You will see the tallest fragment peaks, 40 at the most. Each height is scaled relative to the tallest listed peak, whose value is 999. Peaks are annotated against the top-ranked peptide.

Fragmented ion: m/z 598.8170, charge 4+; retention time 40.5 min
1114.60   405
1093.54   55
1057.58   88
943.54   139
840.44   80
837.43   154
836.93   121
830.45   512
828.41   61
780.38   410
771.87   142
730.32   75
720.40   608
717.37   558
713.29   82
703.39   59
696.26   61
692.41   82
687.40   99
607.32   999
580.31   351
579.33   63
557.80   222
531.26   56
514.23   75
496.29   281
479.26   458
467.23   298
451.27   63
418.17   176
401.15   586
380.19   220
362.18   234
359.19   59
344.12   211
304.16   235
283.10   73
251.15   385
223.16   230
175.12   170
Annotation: {"y1 +R": 175.12, "y2 +E": 304.16, "y3 +Y": 467.23, "y4 +L": 580.31, "y5 +H": 717.37, "y5^2": 359.19, "y6 +L": 830.45, "y7 +I": 943.54, "y8 +N": 1057.58, "y9 +G": 1114.60, "y9^2": 557.80, "y13^2": 780.38, "y14^2 +L": 836.93, "b2 +HI": 251.15, "b3 +E": 380.19, "b4 +V": 479.26, "b5 +Q": 607.32, "b6 +I": 720.40, "y13-NH3^2": 771.87, "y14-NH3^2": 828.41, "b3-H2O": 362.18, "a2": 223.16, "a4": 451.27, "a5": 579.33, "a6": 692.41, "internal-GD[Dehydrated]Q": 283.10, "y14^2 M+1": 837.43}
Ranked matches: {"HIEVQILGD[Dehydrated]QYGNILHLYER": "very likely"}
Chemical formula: C109H166N30O31; Monoisotopic mass: 2391.2335 Da; Mass error: +2.2 ppm; Cleavages seen: 15 of 19; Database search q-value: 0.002; Protein match: Pyruvate carboxylase, mitochondrial (PC, P11498); Observed mass: 2391.239 Da

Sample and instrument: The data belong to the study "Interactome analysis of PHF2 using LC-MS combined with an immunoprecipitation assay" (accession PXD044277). This one is from Homo sapiens. Proteins were subjected to digestion with trypsin. Which instrument and fragmentation? Q Exactive and HCD.